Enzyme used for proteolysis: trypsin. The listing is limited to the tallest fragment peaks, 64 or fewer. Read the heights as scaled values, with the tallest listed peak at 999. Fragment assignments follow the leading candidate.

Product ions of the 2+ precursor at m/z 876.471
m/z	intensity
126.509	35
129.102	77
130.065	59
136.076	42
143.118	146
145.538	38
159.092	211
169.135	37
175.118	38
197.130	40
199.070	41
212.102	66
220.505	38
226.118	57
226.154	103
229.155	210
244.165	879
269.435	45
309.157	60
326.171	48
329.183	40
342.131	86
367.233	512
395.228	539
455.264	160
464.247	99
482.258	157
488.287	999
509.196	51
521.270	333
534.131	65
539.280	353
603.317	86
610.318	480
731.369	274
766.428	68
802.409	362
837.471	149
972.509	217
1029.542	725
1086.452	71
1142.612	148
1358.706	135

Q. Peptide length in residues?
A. It contains 19 residues.

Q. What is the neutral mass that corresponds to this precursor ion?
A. From (m/z − 1.00728) × 2 we get 1750.927 Da.

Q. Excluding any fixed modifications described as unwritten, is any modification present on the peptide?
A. Reportable modification: yes; cyclisation to pyroglutamate on the N-terminus.

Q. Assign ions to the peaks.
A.
* 129.102 = y1-H2O+
* 197.130 = a2+
* 226.154 = y2-H2O+
* 244.165 = y2+
* 329.183 = int. ISGA
* 367.233 = a4+
* 395.228 = b4+
* 464.247 = b5-H2O+
* 482.258 = b5+
* 488.287 = y4+
* 521.270 = b6-H2O+
* 539.280 = b6+
* 603.317 = y5+
* 610.318 = b7+
* 731.369 = y7+
* 802.409 = y8+
* 972.509 = y10+
* 1029.542 = y11+
* 1142.612 = y12+

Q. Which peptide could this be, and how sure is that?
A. (pyro)-QLGISGALGGLAGADPFPK (0.99)